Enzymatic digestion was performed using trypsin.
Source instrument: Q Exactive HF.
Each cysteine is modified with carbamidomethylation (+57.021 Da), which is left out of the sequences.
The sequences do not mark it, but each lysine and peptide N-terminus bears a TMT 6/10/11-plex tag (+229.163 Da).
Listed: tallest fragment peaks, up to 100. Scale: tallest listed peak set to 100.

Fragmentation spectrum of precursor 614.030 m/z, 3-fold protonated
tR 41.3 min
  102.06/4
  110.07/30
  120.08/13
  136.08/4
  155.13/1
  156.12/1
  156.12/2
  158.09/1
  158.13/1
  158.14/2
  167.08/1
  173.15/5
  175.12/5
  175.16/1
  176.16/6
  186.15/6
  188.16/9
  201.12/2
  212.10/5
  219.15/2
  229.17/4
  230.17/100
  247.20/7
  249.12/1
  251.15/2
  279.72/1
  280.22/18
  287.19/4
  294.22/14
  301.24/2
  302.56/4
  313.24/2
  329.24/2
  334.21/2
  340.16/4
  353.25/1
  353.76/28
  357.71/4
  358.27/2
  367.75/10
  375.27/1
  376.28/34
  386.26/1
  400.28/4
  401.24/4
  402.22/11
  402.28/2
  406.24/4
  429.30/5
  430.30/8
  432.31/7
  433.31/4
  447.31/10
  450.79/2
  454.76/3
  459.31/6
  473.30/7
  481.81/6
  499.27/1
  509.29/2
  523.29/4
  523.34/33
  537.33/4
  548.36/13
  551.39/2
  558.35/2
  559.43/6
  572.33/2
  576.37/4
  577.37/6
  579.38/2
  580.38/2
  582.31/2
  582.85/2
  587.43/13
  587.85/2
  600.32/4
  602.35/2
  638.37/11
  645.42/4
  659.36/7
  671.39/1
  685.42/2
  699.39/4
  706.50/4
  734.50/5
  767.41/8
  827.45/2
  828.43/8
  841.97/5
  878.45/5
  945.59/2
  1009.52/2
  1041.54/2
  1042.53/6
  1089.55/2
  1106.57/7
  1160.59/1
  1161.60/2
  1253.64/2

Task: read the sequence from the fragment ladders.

With m/z 614.030 and charge 3+, the precursor has a neutral mass of 1839.068 Da.

y-ion ladder, read starting at the C-terminus, from H2O plus a proton (19.018):
y1 376.28: +357.26 = K(+229.16)
y2 523.34: +147.06 = F
y3 638.37: +115.03 = D
y4 767.41: +129.04 = E
y6 1009.52: +242.11 = a gap that may be E + L/I, or N + Q (this step gives no order)
y7 1106.57: +97.05 = P
y8 1253.64: +147.07 = F
What remains between the final y ion and the whole peptide (MH+)? 586.44 = K(+229.16) with the terminal +229.16

b ladder as read from the N-terminus, with a proton (1.007) as the base:
b1 587.43: +586.42 = K(+229.16) with the terminal +229.16
b2 734.50: +147.07 = F
b4 945.59: +211.09 = a gap that may be N + P (this step gives no order)

b 945.59 plus y 1009.52 differs from the neutral mass plus two protons by 114.03 = N
b 945.59 plus y 767.41 differs from the neutral mass plus two protons by 128.08 = Q

Matched peptide: KFPNQEDFK. Calculated mass: 1839.050 Da.

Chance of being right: 90%
Matched peaks: [(230.17, "whole tag"), (376.28, "y1"), (523.34, "y2"), (294.22, "b1++"), (587.43, "b1"), (120.08, "imm(F)"), (638.37, "y3"), (367.75, "b2++"), (767.41, "y4"), (1106.57, "y7"), (473.30, "b4++"), (659.36, "b7++"), (559.43, "a1"), (734.50, "b2"), (878.45, "y5-NH3"), (706.50, "a2"), (340.16, "int(PNQ)"), (537.33, "b5++"), (102.06, "imm(E)"), (1253.64, "y8"), (945.59, "b4"), (1009.52, "y6"), (1089.55, "y7-NH3"), (358.27, "y1-H2O")]
Probably co-isolated: GNPTVEVDLHTAK/3 at m/z 613.69, with b2 401.24, y2 447.31, y3 548.36, y4 685.42, b6 827.45, b8 1041.54